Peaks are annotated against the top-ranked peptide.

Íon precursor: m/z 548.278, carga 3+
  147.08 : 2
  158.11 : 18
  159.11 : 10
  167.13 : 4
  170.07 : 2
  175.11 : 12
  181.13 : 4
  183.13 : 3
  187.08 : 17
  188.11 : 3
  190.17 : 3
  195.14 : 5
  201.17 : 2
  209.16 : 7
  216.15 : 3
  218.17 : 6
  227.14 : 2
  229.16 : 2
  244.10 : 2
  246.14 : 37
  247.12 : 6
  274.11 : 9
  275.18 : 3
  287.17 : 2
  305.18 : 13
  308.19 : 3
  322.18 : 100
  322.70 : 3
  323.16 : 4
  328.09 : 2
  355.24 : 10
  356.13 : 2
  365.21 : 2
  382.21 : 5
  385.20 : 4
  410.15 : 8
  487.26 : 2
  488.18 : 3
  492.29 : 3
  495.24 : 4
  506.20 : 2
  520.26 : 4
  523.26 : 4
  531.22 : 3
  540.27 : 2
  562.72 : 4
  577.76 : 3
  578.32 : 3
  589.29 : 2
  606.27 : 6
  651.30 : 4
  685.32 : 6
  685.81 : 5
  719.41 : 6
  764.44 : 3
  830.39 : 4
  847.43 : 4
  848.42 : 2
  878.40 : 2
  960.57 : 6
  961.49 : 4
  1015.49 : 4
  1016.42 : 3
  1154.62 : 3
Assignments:
- 147.08: y1 +K
- 218.17: y2 +A
- 355.24: y3 +H
- 492.29: y4 +H
- 606.27: y5 +N
- 719.41: y6 +I
- 847.43: y7 +Q
- 960.57: y8 +L
- 1154.62: y10 +GH
- 577.76: y10(2+)
- 685.32: y12(2+) +SQ
- 274.11: b2 +SW
- 201.17: y2-NH3
- 589.29: y5-NH3
- 830.39: y7-NH3
- 246.14: a2
- 159.11: imm. W
- 356.13: y3+i
- 848.42: y7+i
- 961.49: y8+i
Best match: SWSQGHLQINHHAK
Certainty: 0.98
Modifications: none
Elemental formula: C72H107N25O20
Backbone bonds with an ion: 10 of 13
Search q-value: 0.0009
Neutral mass: 1641.812 Da

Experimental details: Sampled organism(s): Escherichia coli. Cell pellets were lysed in 8 M urea by sonication, then reduced (TCEP), alkylated (iodoacetamide) and digested with trypsin. Peptides were desalted on C18 and analysed by nanoLC (M-Class, C18) on an Orbitrap Fusion Lumos. Conditions of this sample: material: cells. Peptides were produced with trypsin as the protease. Instrument | Orbitrap Fusion Lumos. Expect fragment mass errors of up to 0.5 m/z.